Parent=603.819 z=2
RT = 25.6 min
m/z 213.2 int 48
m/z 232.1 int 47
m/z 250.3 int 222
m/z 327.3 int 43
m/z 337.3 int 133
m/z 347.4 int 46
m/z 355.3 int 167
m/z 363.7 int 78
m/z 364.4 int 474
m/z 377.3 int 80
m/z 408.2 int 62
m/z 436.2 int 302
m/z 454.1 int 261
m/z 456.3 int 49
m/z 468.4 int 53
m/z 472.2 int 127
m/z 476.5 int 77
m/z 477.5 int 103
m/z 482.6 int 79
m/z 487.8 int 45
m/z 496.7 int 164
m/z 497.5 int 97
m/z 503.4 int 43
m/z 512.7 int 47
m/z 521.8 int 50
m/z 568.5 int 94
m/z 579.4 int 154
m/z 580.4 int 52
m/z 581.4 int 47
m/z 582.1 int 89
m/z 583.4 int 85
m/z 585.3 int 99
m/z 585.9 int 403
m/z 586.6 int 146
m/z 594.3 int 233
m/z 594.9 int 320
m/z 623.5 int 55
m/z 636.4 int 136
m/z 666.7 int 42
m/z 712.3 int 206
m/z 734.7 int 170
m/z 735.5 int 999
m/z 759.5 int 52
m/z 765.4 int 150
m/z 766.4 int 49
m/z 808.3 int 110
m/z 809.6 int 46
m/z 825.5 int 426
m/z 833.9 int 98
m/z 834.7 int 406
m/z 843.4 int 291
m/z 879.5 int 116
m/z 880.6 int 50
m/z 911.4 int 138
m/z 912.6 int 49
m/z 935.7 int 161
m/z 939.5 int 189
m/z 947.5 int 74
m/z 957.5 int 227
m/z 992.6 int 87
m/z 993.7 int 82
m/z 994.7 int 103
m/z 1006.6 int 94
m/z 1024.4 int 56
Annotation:
y2: 250.3
y3: 364.4
y4: 477.5
y6: 735.5
y7: 834.7
y8: 935.7
y8++: 468.4
y9: 1006.6
b5: 472.2
b8: 843.4
b9: 957.5
y3-NH3: 347.4
b4-H2O: 355.3
b6-H2O: 583.4
b7-H2O: 712.3
b8-H2O: 825.5
b9-H2O: 939.5
parent-H2O++: 594.9
Peptide: EAATVEELNPK[+6.0201] - very strong, 99%
PTMs: a heavy SILAC label on K11 | Molecular formula: C45[13C]6H85N13O20 | Theoretical neutral mass: 1205.6235 Da | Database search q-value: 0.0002 | Protein: Nucleosome assembly protein 1-like 4 (Nap1l4, Q78ZA7) | Protein positions: 147-157

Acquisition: The sample is from Mus musculus. Enzyme: trypsin. Mass spectrometer used: LTQ Orbitrap. The fragment scans are low resolution (about ±0.5 m/z).